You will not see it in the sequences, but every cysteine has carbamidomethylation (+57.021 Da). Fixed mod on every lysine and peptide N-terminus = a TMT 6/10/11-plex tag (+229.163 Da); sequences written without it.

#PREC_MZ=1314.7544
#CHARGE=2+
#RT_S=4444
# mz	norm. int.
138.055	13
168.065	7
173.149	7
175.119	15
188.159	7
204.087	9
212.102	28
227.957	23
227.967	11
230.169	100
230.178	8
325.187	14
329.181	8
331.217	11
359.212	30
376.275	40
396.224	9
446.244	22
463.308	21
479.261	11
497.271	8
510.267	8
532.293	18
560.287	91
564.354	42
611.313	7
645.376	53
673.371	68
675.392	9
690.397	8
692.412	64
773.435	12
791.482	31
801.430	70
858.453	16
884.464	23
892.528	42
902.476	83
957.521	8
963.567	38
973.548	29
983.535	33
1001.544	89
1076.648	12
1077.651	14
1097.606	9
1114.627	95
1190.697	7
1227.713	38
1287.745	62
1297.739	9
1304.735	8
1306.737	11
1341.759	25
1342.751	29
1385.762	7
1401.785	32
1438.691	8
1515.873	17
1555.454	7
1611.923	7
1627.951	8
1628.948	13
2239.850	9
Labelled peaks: 376.275 (y1 +K) | 463.308 (y2 +S) | 564.354 (y3 +T) | 692.412 (y4 +Q) | 791.482 (y5 +V) | 892.528 (y6 +T) | 963.567 (y7 +A) | 1076.648 (y8 +I) | 1190.697 (y9 +N) | 1287.745 (y10 +P) | 1401.785 (y11 +N) | 1627.951 (y13 +LI) | 359.212 (b1 +E) | 446.244 (b2 +S) | 560.287 (b3 +N) | 673.371 (b4 +I) | 801.430 (b5 +Q) | 902.476 (b6 +T) | 1001.544 (b7 +V) | 1114.627 (b8 +L) | 1227.713 (b9 +I) | 1341.759 (b10 +N) | 675.392 (y4-NH3) | 884.464 (b6-H2O) | 983.535 (b7-H2O) | 1097.606 (b8-NH3) | 331.217 (a1) | 532.293 (a3) | 645.376 (a4) | 773.435 (a5) | 973.548 (a7) | 212.102 (internal-NP) | 325.187 (internal-INP) | 329.181 (internal-QTV) | 396.224 (internal-PNIA) | 497.271 (internal-PNIAT) | 230.169 (intact tag) | 1077.651 (y8 isotope) | 1628.948 (y13 isotope)
Peptide matches:
* ESNIQTVLINPNIATVQTSK | 99%
Calculated mass: 2627.4900 Da; Precursor mass error: +1.6 ppm; Share of listed intensity explained: 84%; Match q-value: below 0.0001; From protein: Multifunctional protein r (r, P05990); Position in protein: 435-454; Species: Drosophila melanogaster; Order not fixed by the main ion series: none

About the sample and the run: The biological source of the sample is Drosophila melanogaster. Conditions of this sample: material: embryos; time: 18-24 h after egg laying; extract: anti-HA immunoprecipitation; mixed conditions: BRWD3-HA IP and Oregon-R control IP, 3 replicates each. Proteins were digested with trypsin. Instrument: Orbitrap Fusion; fragmentation: HCD.